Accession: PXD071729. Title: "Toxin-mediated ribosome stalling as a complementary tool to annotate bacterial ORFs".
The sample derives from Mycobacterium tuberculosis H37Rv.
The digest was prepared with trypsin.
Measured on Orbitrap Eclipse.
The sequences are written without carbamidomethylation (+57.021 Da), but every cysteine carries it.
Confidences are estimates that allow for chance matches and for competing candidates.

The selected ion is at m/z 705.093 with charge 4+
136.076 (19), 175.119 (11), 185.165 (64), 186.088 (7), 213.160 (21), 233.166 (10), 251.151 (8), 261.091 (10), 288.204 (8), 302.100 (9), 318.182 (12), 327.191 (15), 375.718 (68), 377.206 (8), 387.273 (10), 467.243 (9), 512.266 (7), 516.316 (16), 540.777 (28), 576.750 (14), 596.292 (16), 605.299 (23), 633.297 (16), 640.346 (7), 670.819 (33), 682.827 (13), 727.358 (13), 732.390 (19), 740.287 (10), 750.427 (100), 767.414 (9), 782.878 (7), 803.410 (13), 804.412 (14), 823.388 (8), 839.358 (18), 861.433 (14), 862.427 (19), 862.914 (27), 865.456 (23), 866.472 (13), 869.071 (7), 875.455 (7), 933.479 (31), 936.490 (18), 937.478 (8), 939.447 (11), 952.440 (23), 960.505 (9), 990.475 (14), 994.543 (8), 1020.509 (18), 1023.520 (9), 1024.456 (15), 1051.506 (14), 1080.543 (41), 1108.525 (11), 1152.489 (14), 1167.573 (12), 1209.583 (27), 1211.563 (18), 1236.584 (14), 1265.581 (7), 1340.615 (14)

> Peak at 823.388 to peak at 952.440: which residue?
The gap is 129.052, which matches glutamate (E), residue mass 129.043.

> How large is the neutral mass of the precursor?
2816.343 Da, found by subtracting 1.00728 from the m/z and multiplying the difference by 4.

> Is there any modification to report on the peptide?
No, nothing to report.

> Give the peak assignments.
175.119: y(1), 288.204: y(2), 387.273: y(3), 516.316: y(4), 327.191: y(5) 2+, 750.427: y(6), 375.718: y(6) 2+, 865.456: y(7), 936.490: y(8), 1023.520: y(9), 512.266: y(9) 2+, 1080.543: y(10), 540.777: y(10) 2+, 1209.583: y(11), 605.299: y(11) 2+, 1340.615: y(12), 670.819: y(12) 2+, 727.358: y(13) 2+, 869.071: y(24) 3+, 213.160: b(2), 823.388: b(8), 952.440: b(9), 1051.506: b(10), 1108.525: b(11), 1236.584: b(12), 682.827: b(13) 2+, 1265.581: b(24) 2+, 318.182: y(5)-H2O 2+, 596.292: y(11)-H2O 2+, 782.878: y(14)-NH3 2+, 185.165: a(2), 186.088: int(GQ), 261.091: int(ME)

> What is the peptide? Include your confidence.
1) VLSDGDHVEVGQQLMEGSADPHEVLR (confident, 99%)
Likely also present: LFGAPPGYVGYEEGGQLTEK, charge 3, m/z 704.68; its peaks: 377.206: y(3), 640.346: b(7), 732.390: y(7), 803.410: b(8), 861.433: y(8), 990.475: y(9)